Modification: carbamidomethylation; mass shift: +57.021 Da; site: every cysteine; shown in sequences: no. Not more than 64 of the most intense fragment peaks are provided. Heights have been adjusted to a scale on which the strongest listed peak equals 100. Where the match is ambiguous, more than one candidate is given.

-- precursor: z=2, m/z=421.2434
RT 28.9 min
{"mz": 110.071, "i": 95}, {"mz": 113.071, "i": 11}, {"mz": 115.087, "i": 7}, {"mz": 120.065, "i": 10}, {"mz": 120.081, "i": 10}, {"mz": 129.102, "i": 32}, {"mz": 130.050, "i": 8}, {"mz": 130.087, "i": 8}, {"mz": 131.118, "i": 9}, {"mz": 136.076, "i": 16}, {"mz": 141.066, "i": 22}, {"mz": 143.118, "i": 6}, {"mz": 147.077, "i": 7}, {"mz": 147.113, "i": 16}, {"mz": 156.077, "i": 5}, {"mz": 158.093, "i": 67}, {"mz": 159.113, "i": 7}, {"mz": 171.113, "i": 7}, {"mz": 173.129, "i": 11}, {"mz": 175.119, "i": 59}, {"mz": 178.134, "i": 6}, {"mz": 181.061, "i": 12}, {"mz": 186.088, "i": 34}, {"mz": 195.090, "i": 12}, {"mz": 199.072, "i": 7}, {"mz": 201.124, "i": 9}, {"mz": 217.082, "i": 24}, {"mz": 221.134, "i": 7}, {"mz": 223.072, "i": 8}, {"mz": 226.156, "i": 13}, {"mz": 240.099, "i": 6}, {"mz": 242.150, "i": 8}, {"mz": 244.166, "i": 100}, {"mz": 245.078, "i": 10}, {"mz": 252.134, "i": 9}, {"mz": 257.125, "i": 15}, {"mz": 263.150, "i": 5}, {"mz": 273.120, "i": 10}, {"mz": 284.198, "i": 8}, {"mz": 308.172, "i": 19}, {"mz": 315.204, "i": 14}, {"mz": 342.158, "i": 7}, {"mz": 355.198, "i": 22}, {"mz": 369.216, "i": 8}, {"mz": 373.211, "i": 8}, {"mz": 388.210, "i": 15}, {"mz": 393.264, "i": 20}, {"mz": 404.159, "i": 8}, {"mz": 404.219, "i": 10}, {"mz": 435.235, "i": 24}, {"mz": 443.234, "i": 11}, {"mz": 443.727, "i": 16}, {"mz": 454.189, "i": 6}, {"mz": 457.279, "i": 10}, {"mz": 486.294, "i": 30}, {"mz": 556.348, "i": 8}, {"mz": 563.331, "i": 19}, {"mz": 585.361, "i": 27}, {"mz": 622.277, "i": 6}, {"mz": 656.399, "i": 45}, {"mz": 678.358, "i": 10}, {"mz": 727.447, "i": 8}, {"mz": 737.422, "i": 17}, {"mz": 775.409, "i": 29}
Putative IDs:
- NAAVLEPK [0.99]
Modifications: none; Precursor mass error: +2.1 ppm; Explained intensity: 39%; Bond coverage: 6 of 7; Protein match: Galactocerebrosidase (galc, Q5SNX7); Protein positions: 629-636; Protein's organism: Danio rerio; Measured neutral mass: 840.472 Da; Residues whose order the peaks leave open: N1-A2
Fragment matches:
* 244.166 = y2+
* 158.093 = a2+
* 656.399 = y6+
* 186.088 = b2+
* 129.102 = y1-H2O+
* 486.294 = y4+
* 585.361 = y5+
* 355.198 = y3-H2O+
* 147.113 = y1+
* 257.125 = b3+
* 226.156 = y2-H2O+
* 130.087 = y1-NH3+
* 242.150 = int AAV
* 373.211 = y3+
* 284.198 = int AVL
* 240.099 = b3-NH3+
Likely also present: DELQPDKPYR/3 at m/z 420.88, with y1+ 175.119, b2+ 245.078, y3+ 435.235, y4+ 563.331, y5+ 678.358, y6+ 775.409

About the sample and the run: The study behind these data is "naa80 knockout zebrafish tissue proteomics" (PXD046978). This one is from Danio rerio. Zebrafish carrying CRISPR knockout alleles of naa80, the actin N-terminal acetyltransferase, were used to test whether Naa80 acetylates actins in vivo. Skeletal muscle, heart and gut from wild-type, heterozygous and homozygous (two allele) adult fish were analysed by shotgun proteomics to read actin N-terminal acetylation status. Experimental condition: material: gut; genotype: wild type. Proteins were cut into peptides with trypsin. MS instrument: Orbitrap Exploris 480 | fragmentation: HCD.